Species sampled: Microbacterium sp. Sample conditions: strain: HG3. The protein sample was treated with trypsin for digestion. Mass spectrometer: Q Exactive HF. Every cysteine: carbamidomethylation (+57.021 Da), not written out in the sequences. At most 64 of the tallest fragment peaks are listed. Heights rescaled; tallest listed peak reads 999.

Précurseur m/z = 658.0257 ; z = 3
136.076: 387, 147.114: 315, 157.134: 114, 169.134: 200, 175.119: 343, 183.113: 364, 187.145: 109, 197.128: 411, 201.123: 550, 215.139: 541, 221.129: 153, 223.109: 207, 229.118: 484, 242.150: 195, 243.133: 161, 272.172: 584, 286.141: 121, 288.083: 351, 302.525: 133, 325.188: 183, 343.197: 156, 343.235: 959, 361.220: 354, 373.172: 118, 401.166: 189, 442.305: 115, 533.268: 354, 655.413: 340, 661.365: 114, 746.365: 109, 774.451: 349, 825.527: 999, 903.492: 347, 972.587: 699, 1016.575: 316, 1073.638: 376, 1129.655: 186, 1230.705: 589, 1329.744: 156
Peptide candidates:
  IDGDIEVTLLEIKGDSVR (99%)
PTMs: none | Chemical formula: C85H146N22O31 | Error: +1.4 ppm | Matched intensity: 37% | Cleavages seen: 12 of 17 | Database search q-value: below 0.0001 | Residues the ladder does not order: I1-D2, I5-V7, G14-D15, S16-V17
Peak identities:
136.076: 387 [?], 147.114: 315 [?], 157.134: 114 [?], 169.134: 200 [?], 175.119: 343 [y1], 183.113: 364 [?], 187.145: 109 [?], 197.128: 411 [?], 201.123: 550 [a2], 215.139: 541 [?], 221.129: 153 [?], 223.109: 207 [?], 229.118: 484 [b2], 242.150: 195 [?], 243.133: 161 [?], 272.172: 584 [?], 286.141: 121 [b3], 288.083: 351 [internal-DGD], 302.525: 133 [?], 325.188: 183 [?], 343.197: 156 [?], 343.235: 959 [?], 361.220: 354 [y3], 373.172: 118 [a4], 401.166: 189 [b4], 442.305: 115 [?], 533.268: 354 [y5], 655.413: 340 [?], 661.365: 114 [y6], 746.365: 109 [?], 774.451: 349 [y7], 825.527: 999 [?], 903.492: 347 [y8], 972.587: 699 [?], 1016.575: 316 [y9], 1073.638: 376 [?], 1129.655: 186 [y10], 1230.705: 589 [y11], 1329.744: 156 [?]
Probable co-eluting peptide: GALTFGLVNVPVK (2+, m/z 657.89): 147.114 [y1] | 242.150 [b3] | 343.197 [b4] | 343.235 [y3] | 442.305 [y4] | 655.413 [y6] | 972.587 [y9] | 1073.638 [y10]